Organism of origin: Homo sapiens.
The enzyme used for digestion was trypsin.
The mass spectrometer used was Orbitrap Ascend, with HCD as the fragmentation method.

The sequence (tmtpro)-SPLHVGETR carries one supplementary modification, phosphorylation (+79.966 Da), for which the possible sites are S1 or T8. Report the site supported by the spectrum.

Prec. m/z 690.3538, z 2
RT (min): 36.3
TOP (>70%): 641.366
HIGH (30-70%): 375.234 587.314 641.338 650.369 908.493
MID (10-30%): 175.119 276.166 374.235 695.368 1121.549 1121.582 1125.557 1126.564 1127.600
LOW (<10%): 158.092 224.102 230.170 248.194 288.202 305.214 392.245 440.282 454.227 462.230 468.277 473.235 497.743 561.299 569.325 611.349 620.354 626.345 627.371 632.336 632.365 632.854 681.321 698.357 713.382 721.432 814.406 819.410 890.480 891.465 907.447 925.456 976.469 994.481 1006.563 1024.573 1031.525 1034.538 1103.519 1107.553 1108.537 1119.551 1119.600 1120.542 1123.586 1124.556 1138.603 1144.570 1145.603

The modification must be on S1, not on T8, to fit y2 at 276.166, y6 at 698.357 and y8 at 908.493. Site assignment: S1 ((tmtpro)-S(ph)PLHVGETR).

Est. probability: 99%
Fragment ions:
175.119: y1
276.166: y2
462.230: y4
561.299: y5
698.357: y6
908.493: y8
819.410: b4
158.092: y1-NH3
890.480: y8-H2O
891.465: y8-NH3
721.432: b4-H3PO4
1006.563: b7-H3PO4
641.366: precursor-H3PO4++
305.214: intact tag